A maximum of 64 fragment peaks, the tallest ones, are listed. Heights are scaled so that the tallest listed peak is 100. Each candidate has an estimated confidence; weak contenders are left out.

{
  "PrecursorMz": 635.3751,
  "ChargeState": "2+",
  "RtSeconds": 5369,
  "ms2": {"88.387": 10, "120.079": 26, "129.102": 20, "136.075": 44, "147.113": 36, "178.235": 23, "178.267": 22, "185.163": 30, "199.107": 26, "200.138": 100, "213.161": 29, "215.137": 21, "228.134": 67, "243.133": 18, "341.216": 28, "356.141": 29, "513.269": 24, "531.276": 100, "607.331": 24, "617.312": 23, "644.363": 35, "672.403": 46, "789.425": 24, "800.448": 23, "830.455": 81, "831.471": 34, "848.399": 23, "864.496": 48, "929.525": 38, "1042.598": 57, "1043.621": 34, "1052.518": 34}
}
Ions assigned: y1 +K (147.113) | y5 (531.276) | y6 +L (644.363) | y8 +SV (830.455) | y9 +V (929.525) | y10 +L (1042.598) | b2 +NI (228.134) | b3 +L (341.216) | y1-H2O (129.102) | y5-H2O (513.269) | a2 (200.138) | LV-CO internal (185.163) | LV internal (213.161)
ID: NILVSVLPGTEK
Probability correct: 0.99
Other possibilities: nothing close
Formula: C57H100N14O18
Cleavages seen: 6 of 11
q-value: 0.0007
Residues whose order the peaks leave open: N1-I2, S5-V6, P8-E11

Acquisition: Recorded for this sample: organism: Saccharomyces cerevisiae. The proteins were cleaved with trypsin. Fragmented using HCD.